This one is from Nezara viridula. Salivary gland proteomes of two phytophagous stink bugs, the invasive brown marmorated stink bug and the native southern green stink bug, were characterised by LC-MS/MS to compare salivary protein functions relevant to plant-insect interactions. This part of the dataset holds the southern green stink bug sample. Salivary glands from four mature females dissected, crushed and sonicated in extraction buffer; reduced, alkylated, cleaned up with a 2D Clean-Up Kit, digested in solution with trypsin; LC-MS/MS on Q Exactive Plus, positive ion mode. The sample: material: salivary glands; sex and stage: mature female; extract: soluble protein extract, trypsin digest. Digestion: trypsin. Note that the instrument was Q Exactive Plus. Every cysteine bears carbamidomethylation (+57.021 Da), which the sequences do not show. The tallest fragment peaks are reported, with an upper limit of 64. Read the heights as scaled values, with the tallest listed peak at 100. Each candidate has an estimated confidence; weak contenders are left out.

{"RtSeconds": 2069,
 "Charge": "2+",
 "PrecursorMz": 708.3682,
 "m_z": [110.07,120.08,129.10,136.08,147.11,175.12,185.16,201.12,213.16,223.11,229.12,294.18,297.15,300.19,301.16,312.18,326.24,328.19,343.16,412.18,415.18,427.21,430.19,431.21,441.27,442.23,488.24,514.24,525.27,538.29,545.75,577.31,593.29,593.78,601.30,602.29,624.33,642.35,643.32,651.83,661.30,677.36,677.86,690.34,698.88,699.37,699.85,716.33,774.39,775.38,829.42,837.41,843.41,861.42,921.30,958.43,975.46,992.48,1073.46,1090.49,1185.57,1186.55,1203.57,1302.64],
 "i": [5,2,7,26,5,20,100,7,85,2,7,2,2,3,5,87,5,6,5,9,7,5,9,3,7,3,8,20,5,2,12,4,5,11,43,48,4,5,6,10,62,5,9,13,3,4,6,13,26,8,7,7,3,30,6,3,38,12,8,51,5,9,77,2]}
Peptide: IVLDNSIFSDHR [0.99]
Modifications: none
Formula: C62H98N18O20
Error: +1.0 ppm
Matched intensity: 80%
Cleavages seen: 11 of 11
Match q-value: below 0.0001
Protein: Clathrin heavy chain (NEZAVI_LOCUS4860, A0A9P0EG13)
Assigned peaks: H immonium at 110.07, F immonium at 120.08, y1 at 175.12, a2 at 185.16, int. SI at 201.12, b2 at 213.16, int. LD at 229.12, y2 at 312.18, b3 at 326.24, int. VLD at 328.19, int. LDN at 343.16, y3 at 427.21, int. LDNS at 430.19, b4 at 441.27, int. VLDN at 442.23, y8++ at 488.24, y4 at 514.24, b5-NH3 at 538.29, y9++ at 545.75, y10-H2O++ at 593.29, y10-NH3++ at 593.78, y10++ at 602.29, b6-H2O at 624.33, b6 at 642.35, y11-NH3++ at 643.32, y11++ at 651.83, y5 at 661.30, precursor-H2O++ at 699.37, precursor-NH3++ at 699.85, y6 at 774.39, y7-H2O at 843.41, y7 at 861.42, y8-NH3 at 958.43, y8 at 975.46, y9-NH3 at 1073.46, y9 at 1090.49, y10-H2O at 1185.57, y10-NH3 at 1186.55, y10 at 1203.57, y11 at 1302.64